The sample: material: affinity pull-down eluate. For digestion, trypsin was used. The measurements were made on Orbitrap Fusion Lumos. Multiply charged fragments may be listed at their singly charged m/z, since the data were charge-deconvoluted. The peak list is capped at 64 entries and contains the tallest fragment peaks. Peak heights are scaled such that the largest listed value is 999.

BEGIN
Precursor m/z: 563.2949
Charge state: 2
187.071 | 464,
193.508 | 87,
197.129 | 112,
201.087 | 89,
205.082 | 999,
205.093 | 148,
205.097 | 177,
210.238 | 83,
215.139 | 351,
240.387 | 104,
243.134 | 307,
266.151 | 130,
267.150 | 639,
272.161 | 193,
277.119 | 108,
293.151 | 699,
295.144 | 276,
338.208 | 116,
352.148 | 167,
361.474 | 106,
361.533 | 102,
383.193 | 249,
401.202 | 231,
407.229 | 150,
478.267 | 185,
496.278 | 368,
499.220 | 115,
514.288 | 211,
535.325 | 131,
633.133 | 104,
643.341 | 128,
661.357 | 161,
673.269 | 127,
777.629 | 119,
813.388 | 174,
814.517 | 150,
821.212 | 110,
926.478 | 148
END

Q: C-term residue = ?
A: Glutamate, symbol E.

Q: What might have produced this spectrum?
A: ELISAIFFGE
Posterior probability: 0.99

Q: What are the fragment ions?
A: 205.082 is y2; 187.071 is y2-18; 496.278 is b5-18; 215.139 is a2; 243.134 is b2; 514.288 is b5; 272.161 is ISA internal; 352.148 is y3; 338.208 is b3-18; 499.220 is y4

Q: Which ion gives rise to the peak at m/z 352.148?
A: Ion y3 is the peak at m/z 352.148: the last 3 residues (FGE), charge 1+.

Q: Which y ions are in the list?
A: y2, y3 and y4.